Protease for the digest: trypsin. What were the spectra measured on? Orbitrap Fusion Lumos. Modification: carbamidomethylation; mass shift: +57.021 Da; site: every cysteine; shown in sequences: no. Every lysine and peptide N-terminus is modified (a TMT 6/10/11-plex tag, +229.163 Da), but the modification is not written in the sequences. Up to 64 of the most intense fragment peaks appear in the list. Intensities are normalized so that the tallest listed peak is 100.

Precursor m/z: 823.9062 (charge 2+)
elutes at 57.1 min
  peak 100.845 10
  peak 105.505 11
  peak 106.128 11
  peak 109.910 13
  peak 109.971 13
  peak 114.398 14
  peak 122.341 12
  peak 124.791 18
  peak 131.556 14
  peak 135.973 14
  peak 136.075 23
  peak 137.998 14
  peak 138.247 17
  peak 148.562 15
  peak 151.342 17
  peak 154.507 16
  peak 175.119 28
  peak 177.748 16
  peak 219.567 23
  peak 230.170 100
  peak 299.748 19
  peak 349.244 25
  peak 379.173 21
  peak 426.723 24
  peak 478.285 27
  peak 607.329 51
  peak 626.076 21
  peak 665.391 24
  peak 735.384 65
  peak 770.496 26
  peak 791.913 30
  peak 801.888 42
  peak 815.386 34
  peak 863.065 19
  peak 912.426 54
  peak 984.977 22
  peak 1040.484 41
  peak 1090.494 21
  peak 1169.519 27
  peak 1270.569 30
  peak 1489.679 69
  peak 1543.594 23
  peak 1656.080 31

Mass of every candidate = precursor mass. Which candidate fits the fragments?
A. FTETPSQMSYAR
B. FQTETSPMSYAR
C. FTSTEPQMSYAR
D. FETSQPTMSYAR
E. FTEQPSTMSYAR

Choose E, FTEQPSTMSYAR. Number of matched b and y ions: 6 for A, 4 for B, 4 for C, 4 for D and 9 for E.

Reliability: 99%
Fragment annotation:
tag ion: 230.170
b4: 735.384
y8: 912.426
b3: 607.329
y9: 1040.484
y7: 815.386
y11: 1270.569
y1: 175.119
b2: 478.285
y10: 1169.519
a1: 349.244
immonium Y: 136.075